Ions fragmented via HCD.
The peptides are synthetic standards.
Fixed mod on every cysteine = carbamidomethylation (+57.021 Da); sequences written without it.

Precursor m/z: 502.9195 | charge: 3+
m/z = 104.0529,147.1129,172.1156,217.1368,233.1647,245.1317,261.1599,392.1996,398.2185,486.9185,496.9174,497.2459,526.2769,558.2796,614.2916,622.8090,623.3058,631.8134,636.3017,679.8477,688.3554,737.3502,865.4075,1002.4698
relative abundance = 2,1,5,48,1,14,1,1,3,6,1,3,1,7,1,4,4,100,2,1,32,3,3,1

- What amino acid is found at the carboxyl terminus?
  Lysine, K.

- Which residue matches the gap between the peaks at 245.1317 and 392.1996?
  Delta = 147.0679; match: phenylalanine (F) (residue mass 147.0684).

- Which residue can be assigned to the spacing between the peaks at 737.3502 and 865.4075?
  They sit 128.0573 apart, and that matches glutamine (Q) (residue mass 128.0586).

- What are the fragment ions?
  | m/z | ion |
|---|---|
| 631.8134 | y10 2+ |
| 217.1368 | a2 |
| 688.3554 | y11 2+ |
| 245.1317 | b2 |
| 558.2796 | y9 2+ |
| 623.3058 | y10-NH3 2+ |
| 622.8090 | y10-H2O 2+ |
| 497.2459 | precursor-NH3 3+ |
| 865.4075 | y7 |
| 737.3502 | y6 |
| 398.2185 | internal FIH |
| 636.3017 | y5 |
| 104.0529 | M immonium |
| 1002.4698 | y8 |
| 233.1647 | internal IF-CO |
| 526.2769 | internal FIHQ |
| 679.8477 | y11-NH3 2+ |
| 496.9174 | precursor-H2O 3+ |
| 147.1129 | y1 |
| 392.1996 | b3 |
| 261.1599 | internal IF |

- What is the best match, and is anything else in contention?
  MIFIHQTSECIK
How sure: 0.99
Alternative assignments: none close

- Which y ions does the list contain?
  y1, y5, y6, y7, y8, y9, y10 and y11.

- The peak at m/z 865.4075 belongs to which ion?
  m/z 865.4075, ion y7, the last 7 residues (QTSECIK), charge 1+.

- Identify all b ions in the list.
  b2 and b3.